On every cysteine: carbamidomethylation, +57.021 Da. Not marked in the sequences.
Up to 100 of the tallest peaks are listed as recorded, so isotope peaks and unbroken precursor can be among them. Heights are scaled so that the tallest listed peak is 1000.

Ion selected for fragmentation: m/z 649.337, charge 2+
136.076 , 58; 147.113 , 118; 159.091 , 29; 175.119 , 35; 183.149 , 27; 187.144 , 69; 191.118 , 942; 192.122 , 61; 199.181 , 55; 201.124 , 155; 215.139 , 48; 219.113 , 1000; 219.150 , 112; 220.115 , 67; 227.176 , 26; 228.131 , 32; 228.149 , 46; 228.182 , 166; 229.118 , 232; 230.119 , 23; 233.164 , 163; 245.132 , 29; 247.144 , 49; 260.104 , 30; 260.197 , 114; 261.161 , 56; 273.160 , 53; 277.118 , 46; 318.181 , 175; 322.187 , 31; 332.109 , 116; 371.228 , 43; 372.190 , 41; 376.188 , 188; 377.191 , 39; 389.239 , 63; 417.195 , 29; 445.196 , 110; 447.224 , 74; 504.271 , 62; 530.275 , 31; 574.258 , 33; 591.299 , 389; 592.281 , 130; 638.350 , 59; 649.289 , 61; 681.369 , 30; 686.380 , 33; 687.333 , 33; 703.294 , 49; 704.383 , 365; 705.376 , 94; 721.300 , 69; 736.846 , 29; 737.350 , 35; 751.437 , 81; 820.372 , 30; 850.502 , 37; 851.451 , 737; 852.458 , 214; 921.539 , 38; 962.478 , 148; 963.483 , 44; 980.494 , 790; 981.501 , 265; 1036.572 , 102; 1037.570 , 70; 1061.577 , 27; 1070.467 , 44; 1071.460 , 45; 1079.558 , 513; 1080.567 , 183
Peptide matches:
1. AFVEFLSDEIK (99%)
Mods: none; Elemental formula: C61H92N12O19; Calculated mass: 1296.6602 Da; Intensity explained: 80%; Protein match: Complement component 1 Q subcomponent-binding protein, mitochondrial (C1QBP, F7AJM6); Precursor neutral mass: 1296.659 Da; Stretches of unproven order: A1-F2
Peak labels: 219.113: b2 | 191.118: a2 | 980.494: y8 | 851.451: y7 | 1079.558: y9 | 591.299: y5 | 704.383: y6 | 981.501: y8 13C | 229.118: int(VE) | 852.458: y7 13C | 376.188: int(FVE) | 1080.567: y9 13C | 318.181: b3 | 233.164: int(FL-CO) | 201.124: int(LS) | 962.478: y8-H2O | 147.113: y1 | 332.109: int(SDE) | 260.197: y2 | 219.150: int(FV-CO) | 445.196: int(LSDE) | 447.224: b4 | 220.115: b2 13C | 389.239: y3 | 504.271: y4 | 192.122: a2 13C | 261.161: int(FL) | 247.144: int(FV) | 277.118: int(EF) | 963.483: y8-H2O 13C | 371.228: y3-H2O | 377.191: int(FVE) 13C | 230.119: int(VE) 13C

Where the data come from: The sample was taken from Equus caballus. Recorded for this sample: material: spermatozoa (semen pellet). The enzyme used for digestion was trypsin. Measured on Q Exactive HF (HCD).